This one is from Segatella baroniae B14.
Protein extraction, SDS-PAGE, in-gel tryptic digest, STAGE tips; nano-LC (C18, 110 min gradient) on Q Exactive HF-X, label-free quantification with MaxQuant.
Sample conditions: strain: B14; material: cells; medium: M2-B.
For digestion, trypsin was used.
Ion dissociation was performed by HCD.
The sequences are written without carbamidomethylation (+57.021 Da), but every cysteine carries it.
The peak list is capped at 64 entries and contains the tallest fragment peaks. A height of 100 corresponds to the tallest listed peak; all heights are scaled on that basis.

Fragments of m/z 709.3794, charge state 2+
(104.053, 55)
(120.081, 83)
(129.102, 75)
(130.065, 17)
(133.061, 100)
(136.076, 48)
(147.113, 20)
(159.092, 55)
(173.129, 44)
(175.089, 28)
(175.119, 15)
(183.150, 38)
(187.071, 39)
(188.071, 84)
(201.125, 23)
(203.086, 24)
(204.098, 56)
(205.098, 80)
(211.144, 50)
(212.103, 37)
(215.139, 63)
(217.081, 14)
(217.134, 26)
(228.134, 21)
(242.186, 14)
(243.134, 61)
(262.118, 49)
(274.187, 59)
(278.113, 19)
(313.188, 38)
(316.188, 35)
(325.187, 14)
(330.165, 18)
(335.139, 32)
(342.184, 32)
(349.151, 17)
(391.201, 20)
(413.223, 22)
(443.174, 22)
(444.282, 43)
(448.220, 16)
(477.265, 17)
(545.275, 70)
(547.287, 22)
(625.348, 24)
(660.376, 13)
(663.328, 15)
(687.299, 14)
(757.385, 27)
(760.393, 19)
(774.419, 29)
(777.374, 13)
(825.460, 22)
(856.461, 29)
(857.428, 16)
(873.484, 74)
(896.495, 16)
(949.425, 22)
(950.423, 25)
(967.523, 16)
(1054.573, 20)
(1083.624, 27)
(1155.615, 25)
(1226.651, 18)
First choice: VGINYINVPIMAN
Estimated confidence: firm
Competing matches: none close
Modifications: none
Chemical formula: C64H104N16O18S
Error: +0.5 ppm
Matched intensity: 37%
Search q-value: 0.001
Organism: Segatella baroniae
Neutral mass: 1416.744 Da
Stretches of unproven order: V1-Y5
Peak identities: 133.061 y1+, 129.102 a2+, 873.484 b8+, 545.275 y5+, 204.098 y2+, 104.053 imm. M, 136.076 imm. Y, 187.071 y2-NH3+, 342.184 internal-PIM, 335.139 y3+, 856.461 b8-NH3+, 774.419 b7+, 1083.624 b10+, 757.385 b7-NH3+, 547.287 b5+, 413.223 internal-PIMA, 391.201 internal-INY, 448.220 y4+, 242.186 a3+, 660.376 b6+